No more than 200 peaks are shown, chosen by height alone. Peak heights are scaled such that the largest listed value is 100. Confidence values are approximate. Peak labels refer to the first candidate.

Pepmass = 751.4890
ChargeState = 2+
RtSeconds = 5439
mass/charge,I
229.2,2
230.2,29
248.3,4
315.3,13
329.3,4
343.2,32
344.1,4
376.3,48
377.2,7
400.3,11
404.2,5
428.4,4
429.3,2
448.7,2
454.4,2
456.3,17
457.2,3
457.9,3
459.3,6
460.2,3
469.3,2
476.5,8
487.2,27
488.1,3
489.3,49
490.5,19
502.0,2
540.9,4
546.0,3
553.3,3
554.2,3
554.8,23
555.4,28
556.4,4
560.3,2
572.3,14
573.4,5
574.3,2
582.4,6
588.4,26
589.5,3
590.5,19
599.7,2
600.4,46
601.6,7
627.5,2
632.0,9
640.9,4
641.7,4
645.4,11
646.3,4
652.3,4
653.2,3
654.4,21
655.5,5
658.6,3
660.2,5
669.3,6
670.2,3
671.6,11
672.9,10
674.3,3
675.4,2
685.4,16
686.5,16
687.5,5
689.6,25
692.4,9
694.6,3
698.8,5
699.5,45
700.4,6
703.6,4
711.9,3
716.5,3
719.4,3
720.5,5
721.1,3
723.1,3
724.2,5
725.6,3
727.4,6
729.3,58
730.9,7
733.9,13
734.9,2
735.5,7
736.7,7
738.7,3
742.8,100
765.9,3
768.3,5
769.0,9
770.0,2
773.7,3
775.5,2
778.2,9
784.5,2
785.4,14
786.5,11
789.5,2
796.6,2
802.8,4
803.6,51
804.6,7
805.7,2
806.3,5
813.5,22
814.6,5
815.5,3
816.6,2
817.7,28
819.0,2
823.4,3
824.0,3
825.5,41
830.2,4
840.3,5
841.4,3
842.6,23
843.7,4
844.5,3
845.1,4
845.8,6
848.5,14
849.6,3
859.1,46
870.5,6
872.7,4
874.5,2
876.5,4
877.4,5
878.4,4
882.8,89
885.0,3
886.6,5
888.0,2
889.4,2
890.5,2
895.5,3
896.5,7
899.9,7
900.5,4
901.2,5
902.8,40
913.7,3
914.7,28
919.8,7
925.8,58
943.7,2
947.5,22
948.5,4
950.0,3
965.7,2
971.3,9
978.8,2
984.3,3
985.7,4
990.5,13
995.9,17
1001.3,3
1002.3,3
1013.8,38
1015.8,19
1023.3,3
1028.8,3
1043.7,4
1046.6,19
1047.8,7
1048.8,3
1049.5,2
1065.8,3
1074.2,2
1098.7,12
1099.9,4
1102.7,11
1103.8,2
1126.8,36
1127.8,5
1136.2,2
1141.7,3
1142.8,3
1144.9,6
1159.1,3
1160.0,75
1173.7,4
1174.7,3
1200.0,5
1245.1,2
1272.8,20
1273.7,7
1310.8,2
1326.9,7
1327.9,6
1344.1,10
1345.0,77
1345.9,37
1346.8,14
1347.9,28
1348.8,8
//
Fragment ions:
m/z 376.3: y1 +K[TMT6plex]
m/z 489.3: y2 +L
m/z 588.4: y3 +V
m/z 689.6: y4 +T
m/z 803.6: y5 +N
m/z 902.8: y6 +V
m/z 1015.8: y7 +L
m/z 1102.7: y8 +S
m/z 1160.0: y9 +G
m/z 343.2: b1 +[TMT6plex]-L
m/z 400.3: b2 +G
m/z 487.2: b3 +S
m/z 600.4: b4 +L
m/z 699.5: b5 +V
m/z 813.5: b6 +N
m/z 914.7: b7 +T
m/z 1013.8: b8 +V
m/z 1126.8: b9 +L
m/z 469.3: b3-H2O
m/z 582.4: b4-H2O
m/z 896.5: b7-H2O
m/z 315.3: a1
m/z 459.3: a3
m/z 572.3: a4
m/z 671.6: y4-H2O or a5
m/z 742.8: prec-H2O++
m/z 377.2: y1 iso1
m/z 488.1: b3 iso1
m/z 490.5: y2 iso1
m/z 589.5: y3 iso1
m/z 700.4: b5 iso1
m/z 804.6: y5 iso1
m/z 814.6: b6 iso1
m/z 1103.8: y8 iso1
m/z 1127.8: b9 iso1
Matches: {"[TMT6plex]-LGSLVNTVLK[TMT6plex]": "99%"}
Molecular formula: C63[13C]8H126N14[15N]2O18 | Bonds covered: 9 of 9 | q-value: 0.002 | Species: Homo sapiens

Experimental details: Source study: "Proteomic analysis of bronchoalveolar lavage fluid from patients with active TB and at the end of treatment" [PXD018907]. Species sampled: Homo sapiens. BALF supernatant filtered, concentrated, albumin/IgG depleted, acetone precipitated, FASP trypsin digestion, TMT 10-plex labelling, pooled, C18 StageTip high-pH fractionation (10 fractions); nanoLC C18, Orbitrap Fusion Lumos, positive DDA SPS-MS3. The sample: material: bronchoalveolar lavage fluid supernatant; mixed groups: active TB pretreatment and end of treatment in one TMT set; extract: albumin and IgG depleted, C18 StageTip fractionated peptides; fraction: fraction 9. Digest: trypsin. Instrument: Orbitrap Fusion Lumos; fragmentation: CID. The fragment scans are low resolution (about ±0.5 m/z).